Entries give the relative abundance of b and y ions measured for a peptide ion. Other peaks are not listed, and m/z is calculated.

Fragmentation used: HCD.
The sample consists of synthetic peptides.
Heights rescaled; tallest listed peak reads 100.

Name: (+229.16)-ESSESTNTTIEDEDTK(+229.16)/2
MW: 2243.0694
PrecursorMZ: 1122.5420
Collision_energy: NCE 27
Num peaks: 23
359.21 29 b1
376.28 20 y1
446.24 19 b2
477.32 100 y2
592.35 9 y3
662.32 34 b4
721.39 57 y4
749.35 14 b5
836.42 23 y5
850.40 11 b6
964.44 18 b7
965.46 33 y6
1065.49 14 b8
1078.55 11 y7
1179.59 14 y8
1279.62 16 b10
1280.64 13 y9
1394.68 10 y10
1408.66 12 b11
1495.73 12 y11
1523.69 28 b12
1582.76 11 y12
1767.76 24 b14

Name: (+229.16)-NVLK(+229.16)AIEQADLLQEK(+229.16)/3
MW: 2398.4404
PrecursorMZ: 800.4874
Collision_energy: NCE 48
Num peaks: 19
344.21 100 b1
376.28 68 y1
443.28 73 b2
457.32 54 b4²⁺
492.83 44 b5²⁺
505.32 33 y2
549.38 21 b6²⁺
556.37 49 b3
613.90 24 b7²⁺
633.38 20 y3
677.93 14 b8²⁺
713.45 4 b9²⁺
746.46 16 y4
770.96 32 b10²⁺
859.55 9 y5
913.62 15 b4
984.66 8 b5
1097.74 2 b6
1226.79 2 b7

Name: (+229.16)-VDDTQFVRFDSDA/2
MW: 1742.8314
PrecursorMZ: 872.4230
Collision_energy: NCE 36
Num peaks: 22
205.08 4 y2
292.11 3 y3
329.24 31 b1
444.27 51 b2
554.21 2 y5
559.29 90 b3
595.82 28 b8²⁺
660.34 13 b4
669.36 6 b9²⁺
710.31 8 y6
726.87 100 b10²⁺
770.39 10 b11²⁺
788.40 53 b5
809.38 6 y7
827.90 91 b12²⁺
935.47 37 b6
956.45 7 y8
1034.54 15 b7
1084.51 3 y9
1185.55 49 y10
1300.58 24 y11
1415.61 16 y12

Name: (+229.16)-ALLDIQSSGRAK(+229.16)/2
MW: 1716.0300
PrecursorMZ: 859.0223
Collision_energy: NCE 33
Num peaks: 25
301.21 52 b1
376.28 13 y1
414.29 53 b2
447.31 8 y2
527.38 28 b3
538.32 71 y8²⁺
595.84 4 y9²⁺
635.87 14 b10²⁺
642.40 100 b4
652.38 2 y10²⁺
660.44 6 y4
671.39 6 b11²⁺
708.92 9 y11²⁺
747.47 8 y5
755.49 16 b5
834.50 20 y6
883.55 14 b6
962.56 23 y7
970.58 4 b7
1057.61 4 b8
1075.64 57 y8
1190.67 25 y9
1303.75 18 y10
1341.77 4 b11
1416.84 15 y11

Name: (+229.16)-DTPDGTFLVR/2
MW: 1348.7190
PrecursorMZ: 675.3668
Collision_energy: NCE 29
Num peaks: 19
175.12 58 y1
274.19 4 y2
345.20 65 b1
387.27 3 y3
446.24 29 b2
452.75 1 y8²⁺
503.27 1 y9²⁺
534.34 2 y4
543.30 1 b3
658.32 87 b4
692.41 100 y6
715.35 3 b5
807.44 12 y7
816.39 9 b6
904.49 22 y8
963.46 14 b7
1005.54 19 y9
1076.55 11 b8
1175.61 11 b9

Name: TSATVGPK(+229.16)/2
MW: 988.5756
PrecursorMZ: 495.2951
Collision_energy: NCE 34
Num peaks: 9
189.09 11 b2
260.12 6 b3
361.17 7 b4
376.28 17 y1
473.33 40 y2
530.35 100 y3
629.42 26 y4
730.47 11 y5
801.50 2 y6

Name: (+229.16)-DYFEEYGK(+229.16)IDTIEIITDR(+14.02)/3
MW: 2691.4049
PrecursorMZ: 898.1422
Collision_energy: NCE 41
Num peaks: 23
189.13 100 y1
304.16 9 y2
345.20 64 b1
405.21 7 y3
508.26 29 b2
518.29 9 y4
631.38 12 y5
655.33 23 b3
745.88 16 b8²⁺
760.42 6 y6
784.37 26 b4
802.42 7 b9²⁺
859.94 42 b10²⁺
873.50 6 y7
890.51 5 y13²⁺
910.46 10 b11²⁺
913.41 24 b5
967.00 6 b12²⁺
974.55 25 y8
1031.52 17 b13²⁺
1076.48 13 b6
1089.58 12 y9
1202.66 8 y10

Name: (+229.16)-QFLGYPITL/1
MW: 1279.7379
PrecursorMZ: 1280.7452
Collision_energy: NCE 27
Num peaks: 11
358.23 8 b1
443.29 6 y4
505.30 12 b2
606.35 2 y5
618.38 24 b3
675.40 26 b4
838.47 100 b5
923.52 2 y8
935.52 3 b6
1048.60 16 b7
1149.65 11 b8